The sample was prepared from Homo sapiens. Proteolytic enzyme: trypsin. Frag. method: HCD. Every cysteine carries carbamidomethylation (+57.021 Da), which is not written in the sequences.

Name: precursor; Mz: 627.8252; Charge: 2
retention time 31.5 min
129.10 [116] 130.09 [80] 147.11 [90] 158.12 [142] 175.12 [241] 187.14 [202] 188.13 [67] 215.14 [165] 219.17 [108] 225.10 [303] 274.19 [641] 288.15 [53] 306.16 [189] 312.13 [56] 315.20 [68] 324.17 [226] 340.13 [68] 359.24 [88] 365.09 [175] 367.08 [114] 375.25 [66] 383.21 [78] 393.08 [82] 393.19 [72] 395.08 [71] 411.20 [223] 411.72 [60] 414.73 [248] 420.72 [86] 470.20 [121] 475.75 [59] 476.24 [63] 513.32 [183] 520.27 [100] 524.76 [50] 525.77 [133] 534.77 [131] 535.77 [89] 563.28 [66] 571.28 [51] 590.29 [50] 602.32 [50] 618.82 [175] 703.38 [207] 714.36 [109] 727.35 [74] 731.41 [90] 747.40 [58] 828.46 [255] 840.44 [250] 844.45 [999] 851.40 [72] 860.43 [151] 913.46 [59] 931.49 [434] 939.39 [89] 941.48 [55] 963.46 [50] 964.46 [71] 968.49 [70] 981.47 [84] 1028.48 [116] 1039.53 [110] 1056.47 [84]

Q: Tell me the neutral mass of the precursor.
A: Result 1253.636 Da; calc: (m/z − 1.00728) × 2.

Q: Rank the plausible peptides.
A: VSHSPALSSDVR
How sure: 0.99

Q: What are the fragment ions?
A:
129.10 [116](unassigned) 130.09 [80](unassigned) 147.11 [90](unassigned) 158.12 [142](unassigned) 175.12 [241](y1+) 187.14 [202](unassigned) 188.13 [67](unassigned) 215.14 [165](unassigned) 219.17 [108](unassigned) 225.10 [303](internal SH) 274.19 [641](y2+) 288.15 [53](unassigned) 306.16 [189](b3-H2O+) 312.13 [56](internal SHS) 315.20 [68](unassigned) 324.17 [226](b3+) 340.13 [68](unassigned) 359.24 [88](unassigned) 365.09 [175](unassigned) 367.08 [114](unassigned) 375.25 [66](unassigned) 383.21 [78](a4+) 393.08 [82](unassigned) 393.19 [72](b4-H2O+) 395.08 [71](unassigned) 411.20 [223](b4+) 411.72 [60](unassigned) 414.73 [248](unassigned) 420.72 [86](unassigned) 470.20 [121](unassigned) 475.75 [59](unassigned) 476.24 [63](unassigned) 513.32 [183](unassigned) 520.27 [100](unassigned) 524.76 [50](unassigned) 525.77 [133](y10-H2O++) 534.77 [131](y10++) 535.77 [89](unassigned) 563.28 [66](y5+) 571.28 [51](unassigned) 590.29 [50](unassigned) 602.32 [50](unassigned) 618.82 [175](parent-H2O++) 703.38 [207](unassigned) 714.36 [109](unassigned) 727.35 [74](unassigned) 731.41 [90](unassigned) 747.40 [58](y7+) 828.46 [255](unassigned) 840.44 [250](unassigned) 844.45 [999](y8+) 851.40 [72](unassigned) 860.43 [151](unassigned) 913.46 [59](unassigned) 931.49 [434](y9+) 939.39 [89](unassigned) 941.48 [55](unassigned) 963.46 [50](b10-H2O+) 964.46 [71](unassigned) 968.49 [70](unassigned) 981.47 [84](b10+) 1028.48 [116](unassigned) 1039.53 [110](unassigned) 1056.47 [84](unassigned)

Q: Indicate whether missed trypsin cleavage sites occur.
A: There are none.

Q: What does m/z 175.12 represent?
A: m/z 175.12 is labelled y1+, which refers to the last residue (R), charge 1+.